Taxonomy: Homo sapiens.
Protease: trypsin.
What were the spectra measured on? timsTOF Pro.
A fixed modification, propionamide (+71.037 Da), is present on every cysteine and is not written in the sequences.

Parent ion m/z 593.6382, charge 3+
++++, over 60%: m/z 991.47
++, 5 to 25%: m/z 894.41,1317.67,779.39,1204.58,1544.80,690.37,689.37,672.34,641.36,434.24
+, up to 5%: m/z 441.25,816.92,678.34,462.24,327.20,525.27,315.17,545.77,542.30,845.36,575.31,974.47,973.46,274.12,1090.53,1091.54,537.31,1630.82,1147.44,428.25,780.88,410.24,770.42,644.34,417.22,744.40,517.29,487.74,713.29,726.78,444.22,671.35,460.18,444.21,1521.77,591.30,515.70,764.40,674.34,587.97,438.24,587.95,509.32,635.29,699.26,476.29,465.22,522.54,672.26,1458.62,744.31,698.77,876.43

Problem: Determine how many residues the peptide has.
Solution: A total of 17 residues.

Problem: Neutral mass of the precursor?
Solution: (m/z − 1.00728) × 3 = 1777.893 Da.

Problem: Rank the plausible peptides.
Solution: {"FSGAVLNVPDTSDNSKK": 0.99}

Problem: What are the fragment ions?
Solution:
mz,ion
991.47,y9
894.41,y8
1317.67,y12
779.39,y7
1204.58,y11
1544.80,y15
689.37,b7
672.34,b7-NH3
434.24,a5
678.34,y6
462.24,b5
327.20,internal VLN
315.17,internal SGAV
545.77,y10^2
575.31,b6
974.47,y9-H2O isotope
973.46,y9-H2O
274.12,b3-H2O
1090.53,y10
770.42,b8-H2O
744.40,y14^2
444.22,b5-H2O
671.35,b7-H2O
591.30,y5
764.40,y15-NH3^2
587.95,p-NH3^3
476.29,y4

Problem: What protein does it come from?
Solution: Serine/threonine-protein kinase MRCK beta (CDC42BPB, Q9Y5S2), residues 1529 to 1545.